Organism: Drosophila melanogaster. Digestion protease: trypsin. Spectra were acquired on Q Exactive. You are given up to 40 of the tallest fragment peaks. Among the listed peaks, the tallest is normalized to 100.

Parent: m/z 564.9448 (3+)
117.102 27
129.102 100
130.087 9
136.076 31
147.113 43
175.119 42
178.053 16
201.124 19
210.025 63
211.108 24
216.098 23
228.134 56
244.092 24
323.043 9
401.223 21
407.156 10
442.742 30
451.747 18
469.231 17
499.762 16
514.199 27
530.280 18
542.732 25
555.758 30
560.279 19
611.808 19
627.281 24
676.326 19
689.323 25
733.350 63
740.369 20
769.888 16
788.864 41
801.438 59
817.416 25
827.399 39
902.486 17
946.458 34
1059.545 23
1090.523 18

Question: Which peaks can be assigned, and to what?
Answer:
175.119 y1
560.279 y4
689.323 y5
817.416 y6
946.458 y7
1059.545 y8
530.280 y8²⁺
611.808 y9²⁺
676.326 y10²⁺
733.350 y11²⁺
228.134 b2
788.864 y12-NH3²⁺
211.108 b2-NH3
407.156 internal NEY
136.076 immonium Y

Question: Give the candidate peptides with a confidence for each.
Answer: VQNEYLEKEQQER
Confidence in the match: 0.99
Also possible: none

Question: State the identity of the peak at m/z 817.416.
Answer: The peak at m/z 817.416 comes from y6, that is, the last 6 residues (KEQQER), charge 1+.

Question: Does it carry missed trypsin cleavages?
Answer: The enzyme failed to cut after K8, giving a count of 1.

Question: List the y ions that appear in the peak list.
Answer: y1, y4, y5, y6, y7, y8, y9, y10 and y11.